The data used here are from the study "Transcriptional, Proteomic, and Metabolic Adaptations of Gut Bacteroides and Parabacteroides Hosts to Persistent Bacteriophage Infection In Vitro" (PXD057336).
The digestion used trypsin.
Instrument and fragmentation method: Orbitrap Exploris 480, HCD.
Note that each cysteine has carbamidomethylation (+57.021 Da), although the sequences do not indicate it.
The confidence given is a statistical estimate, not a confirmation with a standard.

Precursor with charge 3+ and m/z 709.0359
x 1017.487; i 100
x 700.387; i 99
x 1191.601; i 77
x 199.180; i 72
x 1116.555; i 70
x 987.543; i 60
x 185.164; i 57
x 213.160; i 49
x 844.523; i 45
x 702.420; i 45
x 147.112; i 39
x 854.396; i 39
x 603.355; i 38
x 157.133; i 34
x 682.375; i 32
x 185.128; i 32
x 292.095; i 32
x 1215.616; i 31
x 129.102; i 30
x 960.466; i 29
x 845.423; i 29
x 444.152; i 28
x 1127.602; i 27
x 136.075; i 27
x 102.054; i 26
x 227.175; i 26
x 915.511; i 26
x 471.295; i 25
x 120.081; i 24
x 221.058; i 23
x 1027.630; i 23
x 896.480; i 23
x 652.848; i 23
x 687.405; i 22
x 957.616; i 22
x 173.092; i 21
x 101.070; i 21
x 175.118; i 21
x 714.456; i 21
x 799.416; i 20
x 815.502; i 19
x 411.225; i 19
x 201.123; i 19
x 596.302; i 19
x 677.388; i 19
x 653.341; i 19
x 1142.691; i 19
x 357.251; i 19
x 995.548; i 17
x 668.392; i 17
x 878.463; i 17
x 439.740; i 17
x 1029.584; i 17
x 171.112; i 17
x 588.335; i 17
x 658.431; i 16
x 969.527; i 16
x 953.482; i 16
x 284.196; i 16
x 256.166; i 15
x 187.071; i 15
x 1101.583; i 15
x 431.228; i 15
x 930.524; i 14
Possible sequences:
#1 TAVSVVSSALGEAVGQMYVEK, 90%
Mods: none; Error: +4.0 ppm; Matched intensity: 15%; Backbone bonds with an ion: 6 of 20; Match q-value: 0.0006; Residues the ladder does not order: T1-A2, V3-L10, G11-E12, G15-E20
Annotated peaks: Q immonium (101.070) | E immonium (102.054) | y1-H2O (129.102) | Y immonium (136.075) | y1 (147.112) | b2 (173.092) | y12-H2O++ (653.341) | y7 (854.396) | b10 (915.511) | y8 (953.482) | b12 (1101.583)